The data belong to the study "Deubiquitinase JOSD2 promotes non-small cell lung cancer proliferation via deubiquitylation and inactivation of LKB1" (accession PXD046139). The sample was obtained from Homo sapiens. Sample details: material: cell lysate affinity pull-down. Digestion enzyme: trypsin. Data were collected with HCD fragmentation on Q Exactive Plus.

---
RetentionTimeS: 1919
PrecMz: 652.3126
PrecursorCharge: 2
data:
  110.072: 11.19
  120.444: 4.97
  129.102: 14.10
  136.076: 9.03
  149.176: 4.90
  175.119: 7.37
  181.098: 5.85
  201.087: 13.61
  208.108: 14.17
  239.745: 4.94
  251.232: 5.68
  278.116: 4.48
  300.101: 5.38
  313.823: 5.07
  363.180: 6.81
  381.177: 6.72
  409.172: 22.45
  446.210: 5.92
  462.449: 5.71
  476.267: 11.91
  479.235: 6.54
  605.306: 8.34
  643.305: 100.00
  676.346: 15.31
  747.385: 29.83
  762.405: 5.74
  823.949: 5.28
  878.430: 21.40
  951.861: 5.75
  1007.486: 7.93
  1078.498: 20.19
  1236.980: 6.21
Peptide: QPAEMAAELGMR (0.99)
Modifications: none
Molecular formula: C53H90N16O18S2
Calculated monoisotopic mass: 1302.6060 Da
Explained intensity: 67%
From protein: Pleckstrin homology domain-containing family J member 1 (PLEKHJ1, Q9NW61)
Taxon: Homo sapiens
Stretches of unproven order: Q1-P2, A3-E4, G10-M11
Marked peaks: 175.119 is y1 +R; 363.180 is y3 +GM; 476.267 is y4 +L; 605.306 is y5 +E; 676.346 is y6 +A; 747.385 is y7 +A; 878.430 is y8 +M; 1078.498 is y10 +AE; 208.108 is b2-H2O; 409.172 is b4-NH3; 643.305 is precursor-H2O++; 201.087 is internal AE